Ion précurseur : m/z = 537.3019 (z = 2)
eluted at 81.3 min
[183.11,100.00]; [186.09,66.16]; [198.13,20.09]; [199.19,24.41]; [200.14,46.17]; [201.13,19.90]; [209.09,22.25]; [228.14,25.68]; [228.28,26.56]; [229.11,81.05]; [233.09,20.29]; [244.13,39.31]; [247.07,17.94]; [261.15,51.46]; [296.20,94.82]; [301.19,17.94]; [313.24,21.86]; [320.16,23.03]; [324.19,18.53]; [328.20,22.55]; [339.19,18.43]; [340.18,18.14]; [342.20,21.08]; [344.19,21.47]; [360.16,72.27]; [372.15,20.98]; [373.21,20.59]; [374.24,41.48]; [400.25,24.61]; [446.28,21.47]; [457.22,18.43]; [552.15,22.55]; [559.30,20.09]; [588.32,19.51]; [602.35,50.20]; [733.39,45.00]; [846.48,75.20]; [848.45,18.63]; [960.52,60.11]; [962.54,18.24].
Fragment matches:
261.15 → y2 +NK
374.24 → y3 +L
602.35 → y5 +DL
733.39 → y6 +M
846.48 → y7 +L
960.52 → y8 +N
228.14 → b2 +LN
244.13 → y2-NH3
324.19 → b3-NH3
200.14 → a2
360.16 → internal LMD
Candidate peptides:
1. LNLMDLLNK (confidence 99%)
Modified residues: none | Molecular formula: C47H84N12O14S | Calculated monoisotopic mass: 1072.5951 Da | Precursor error: -5.4 ppm | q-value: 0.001 | Stretches of unproven order: D5-L6, N8-K9

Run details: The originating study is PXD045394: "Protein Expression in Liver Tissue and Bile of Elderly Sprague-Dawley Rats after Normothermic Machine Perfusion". Taxon: Rattus norvegicus. Recorded for this sample: strain: Sprague-Dawley; material: liver tissue. Digestion enzyme: trypsin. Instrument for these spectra: impact II.